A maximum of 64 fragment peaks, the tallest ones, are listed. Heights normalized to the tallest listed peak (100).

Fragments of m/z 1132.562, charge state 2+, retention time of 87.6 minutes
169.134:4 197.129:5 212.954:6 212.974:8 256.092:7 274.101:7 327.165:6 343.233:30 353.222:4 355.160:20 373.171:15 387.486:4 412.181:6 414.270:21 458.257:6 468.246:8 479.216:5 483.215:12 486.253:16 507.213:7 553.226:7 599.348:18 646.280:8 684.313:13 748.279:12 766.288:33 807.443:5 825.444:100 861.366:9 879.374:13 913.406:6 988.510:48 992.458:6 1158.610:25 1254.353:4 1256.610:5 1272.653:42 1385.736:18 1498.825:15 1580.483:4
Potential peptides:
#1 DGTVLC(triox)ELINGLYPEGQAPVK, 0.90
PTMs: trioxidation on C6; Elemental formula: C98H158N24O35S; Monoisotopic mass: 2263.1042 Da; Cleavages seen: 12 of 20; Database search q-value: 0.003; Order not fixed by the main ion series: D1-T3, C6-E7, G11-L12, P14-E15, G16-Q17, P19-K21
What each peak is: 343.233 y(3); 414.270 y(4); 599.348 y(6); 825.444 y(8); 988.510 y(9); 1158.610 y(11); 1272.653 y(12); 1385.736 y(13); 1498.825 y(14); 274.101 b(3); 373.171 b(4); 486.253 b(5); 766.288 b(7); 879.374 b(8); 992.458 b(9); 256.092 b(3)-H2O; 355.160 b(4)-H2O; 468.246 b(5)-H2O; 748.279 b(7)-H2O; 861.366 b(8)-H2O; 458.257 a(5); 169.134 int. PV-CO; 197.129 int. PV; 412.181 int. PEGQ; 483.215 int. PEGQA; 507.213 int. LC(triox)EL

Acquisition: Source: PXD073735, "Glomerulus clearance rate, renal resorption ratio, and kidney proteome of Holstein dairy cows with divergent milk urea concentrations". The sample was obtained from Bos taurus. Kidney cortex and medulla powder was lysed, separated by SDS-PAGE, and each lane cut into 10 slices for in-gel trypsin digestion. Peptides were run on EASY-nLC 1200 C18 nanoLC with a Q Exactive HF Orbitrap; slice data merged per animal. Sample details: strain: German Holstein; material: kidney cortex and medulla; medium: total mixed ration, 15% crude protein. The sample was digested using trypsin. Spectrometer: Q Exactive HF.